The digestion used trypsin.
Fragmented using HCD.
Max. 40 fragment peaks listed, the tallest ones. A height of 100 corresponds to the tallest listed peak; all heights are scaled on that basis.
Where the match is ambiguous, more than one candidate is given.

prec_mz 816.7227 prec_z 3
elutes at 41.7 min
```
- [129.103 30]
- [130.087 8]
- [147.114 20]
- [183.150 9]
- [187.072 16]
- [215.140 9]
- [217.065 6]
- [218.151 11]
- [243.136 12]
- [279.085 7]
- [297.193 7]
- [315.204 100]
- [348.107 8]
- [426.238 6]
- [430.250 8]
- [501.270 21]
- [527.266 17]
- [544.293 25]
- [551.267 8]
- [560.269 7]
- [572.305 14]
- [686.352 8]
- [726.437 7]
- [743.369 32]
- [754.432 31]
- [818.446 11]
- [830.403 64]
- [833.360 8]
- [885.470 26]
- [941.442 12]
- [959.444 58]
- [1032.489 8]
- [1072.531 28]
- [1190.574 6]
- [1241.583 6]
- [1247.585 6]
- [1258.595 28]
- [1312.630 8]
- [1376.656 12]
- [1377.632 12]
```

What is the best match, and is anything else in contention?
  KMGINPIMM(ox)SAGELESGNAGEPAK [95%]

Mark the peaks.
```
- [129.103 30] y1-H2O
- [130.087 8] y1-NH3
- [147.114 20] y1
- [183.150 9] ?
- [187.072 16] internal GE
- [215.140 9] internal EL-CO
- [217.065 6] ?
- [218.151 11] y2
- [243.136 12] internal EL
- [279.085 7] internal MM(ox)
- [297.193 7] y3-H2O
- [315.204 100] y3
- [348.107 8] ?
- [426.238 6] y4-H2O
- [430.250 8] b4
- [501.270 21] y5
- [527.266 17] b5-NH3
- [544.293 25] b5
- [551.267 8] b10-H2O²⁺
- [560.269 7] b10²⁺
- [572.305 14] y6
- [686.352 8] y7
- [726.437 7] a7
- [743.369 32] y8
- [754.432 31] b7
- [818.446 11] ?
- [830.403 64] y9
- [833.360 8] ?
- [885.470 26] b8
- [941.442 12] y10-H2O
- [959.444 58] y10
- [1032.489 8] ?
- [1072.531 28] y11
- [1190.574 6] b11
- [1241.583 6] ?
- [1247.585 6] b12
- [1258.595 28] y13
- [1312.630 8] ?
- [1376.656 12] b13
- [1377.632 12] ?
```

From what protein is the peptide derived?
Ribulose bisphosphate carboxylase/oxygenase activase, chloroplastic (CFC21_052578, A0A9R1G912), residues 171 to 194 (not unique: other genes encoding it, 14).

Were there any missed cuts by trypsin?
1, namely after K1.